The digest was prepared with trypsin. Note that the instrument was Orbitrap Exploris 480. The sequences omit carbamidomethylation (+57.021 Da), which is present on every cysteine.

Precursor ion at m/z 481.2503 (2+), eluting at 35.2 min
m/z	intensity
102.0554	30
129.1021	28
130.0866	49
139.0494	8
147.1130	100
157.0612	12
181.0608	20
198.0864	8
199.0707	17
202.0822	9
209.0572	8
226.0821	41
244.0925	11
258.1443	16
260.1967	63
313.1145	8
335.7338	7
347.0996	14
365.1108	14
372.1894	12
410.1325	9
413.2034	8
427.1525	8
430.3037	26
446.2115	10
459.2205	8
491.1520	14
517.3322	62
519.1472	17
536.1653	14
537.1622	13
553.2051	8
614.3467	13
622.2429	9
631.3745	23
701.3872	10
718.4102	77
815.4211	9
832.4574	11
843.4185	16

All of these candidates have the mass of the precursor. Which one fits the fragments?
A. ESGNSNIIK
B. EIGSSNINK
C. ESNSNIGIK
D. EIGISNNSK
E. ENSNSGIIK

Answer: E
b and y ions that find a matching peak: 3 for A, 2 for B, 5 for C, 2 for D and 8 for E.

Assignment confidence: near certain
Assignments: 147.1130 y1 | 260.1967 y2 | 430.3037 y4 | 517.3322 y5 | 631.3745 y6 | 718.4102 y7 | 832.4574 y8 | 244.0925 b2 | 129.1021 y1-H2O | 130.0866 y1-NH3 | 614.3467 y6-NH3 | 701.3872 y7-NH3 | 815.4211 y8-NH3 | 226.0821 b2-H2O | 313.1145 b3-H2O | 427.1525 b4-H2O | 102.0554 a1 | 202.0822 internal NS | 258.1443 internal SGI | 372.1894 internal NSGI